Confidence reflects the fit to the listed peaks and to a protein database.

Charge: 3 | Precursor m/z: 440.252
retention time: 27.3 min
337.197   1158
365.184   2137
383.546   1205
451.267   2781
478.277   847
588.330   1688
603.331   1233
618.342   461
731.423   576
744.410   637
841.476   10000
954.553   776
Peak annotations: 451.267: y3, 588.330: y4, 744.410: y6, 841.476: y7, 954.553: y8, 603.331: y11^2, 478.277: b5, 731.423: b8
Proposed sequence: IGGHLPGVHYIR [high]
Mods: none
Calculated mass: 1317.7306 Da
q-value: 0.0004
Measured neutral mass: 1317.734 Da
Residues the ladder does not order: G2-H4, G7-V8, Y10-R12

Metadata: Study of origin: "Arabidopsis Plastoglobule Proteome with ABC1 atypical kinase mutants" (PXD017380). Species sampled: Arabidopsis thaliana. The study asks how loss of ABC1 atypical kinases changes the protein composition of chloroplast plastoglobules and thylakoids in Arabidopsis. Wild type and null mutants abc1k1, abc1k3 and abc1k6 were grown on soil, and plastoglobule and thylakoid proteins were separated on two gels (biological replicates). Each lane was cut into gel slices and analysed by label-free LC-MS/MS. Conditions of this sample: strain: Col-0; time: 2.5 weeks growth; medium: soil, 16 hour photoperiod. The sample was digested using trypsin. Which instrument? Q Exactive.